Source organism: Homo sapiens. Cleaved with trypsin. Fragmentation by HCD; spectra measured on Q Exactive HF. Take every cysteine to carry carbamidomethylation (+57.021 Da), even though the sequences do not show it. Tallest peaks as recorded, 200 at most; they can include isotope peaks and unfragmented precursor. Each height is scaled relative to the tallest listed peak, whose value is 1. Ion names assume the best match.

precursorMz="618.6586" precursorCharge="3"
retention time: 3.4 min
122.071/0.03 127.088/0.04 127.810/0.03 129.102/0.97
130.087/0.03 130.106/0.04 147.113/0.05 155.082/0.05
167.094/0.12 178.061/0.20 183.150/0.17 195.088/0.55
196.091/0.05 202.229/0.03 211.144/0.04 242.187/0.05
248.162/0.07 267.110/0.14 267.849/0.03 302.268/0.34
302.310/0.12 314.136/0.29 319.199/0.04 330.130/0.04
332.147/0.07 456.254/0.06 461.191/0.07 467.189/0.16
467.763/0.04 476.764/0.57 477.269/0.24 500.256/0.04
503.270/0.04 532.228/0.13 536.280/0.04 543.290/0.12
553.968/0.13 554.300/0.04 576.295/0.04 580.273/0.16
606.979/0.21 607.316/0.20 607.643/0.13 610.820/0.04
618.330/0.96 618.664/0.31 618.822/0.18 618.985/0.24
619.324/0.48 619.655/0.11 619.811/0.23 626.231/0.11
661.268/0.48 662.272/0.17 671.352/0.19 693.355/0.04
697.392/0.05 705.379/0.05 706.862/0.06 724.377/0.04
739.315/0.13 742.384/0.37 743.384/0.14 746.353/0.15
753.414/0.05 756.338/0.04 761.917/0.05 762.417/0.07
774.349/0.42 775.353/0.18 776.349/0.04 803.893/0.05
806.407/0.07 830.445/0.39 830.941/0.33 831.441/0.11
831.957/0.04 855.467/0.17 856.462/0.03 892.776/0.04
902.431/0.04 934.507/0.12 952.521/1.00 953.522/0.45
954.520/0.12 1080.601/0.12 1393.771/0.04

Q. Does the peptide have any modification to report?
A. No reportable modification.

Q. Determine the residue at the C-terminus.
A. Lysine (K)

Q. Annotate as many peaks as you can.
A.
y1-H2O: 129.102
y1-NH3: 130.087
y1-H2O isotope: 130.106
y1: 147.113
a2: 167.094
internal-PL-CO: 183.150
b2: 195.088
b2 isotope: 196.091
internal-PL: 211.144
internal-IK: 242.187
y2: 248.162
internal-HE: 267.110
b3-H2O: 314.136
y3: 319.199
internal-EAE: 330.130
b3: 332.147
y4: 456.254
b4: 461.191
internal-HEAE: 467.189
y9-H2O++: 467.763
y9++: 476.764
y9++ isotope: 477.269
b9++: 500.256
b5: 532.228
y5: 543.290
y15+++: 553.968
y15+++ isotope: 554.300
precursor+++: 618.664
b6: 661.268
b6 isotope: 662.272
y6: 671.352
y13++: 697.392
y7-H2O: 724.377
y7: 742.384
y7 isotope: 743.384
a7: 746.353
y14-NH3++: 753.414
b7-H2O: 756.338
y14++: 761.917
y14++ isotope: 762.417
b7: 774.349
b7 isotope: 775.353
b15++: 803.893
y15++: 830.445
y15++ isotope: 830.941
y15++ 2nd isotope: 831.441
y8: 855.467
b8: 902.431
y9-H2O: 934.507
y9: 952.521
y9 isotope: 953.522
y9 2nd isotope: 954.520
y10: 1080.601
y13: 1393.771

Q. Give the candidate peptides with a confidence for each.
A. {"GHHEAEIKPLAQSHATK": 0.95, "GHHEAELKPLAQSHATK": 0.05}
Mass alone cannot separate the I and L versions.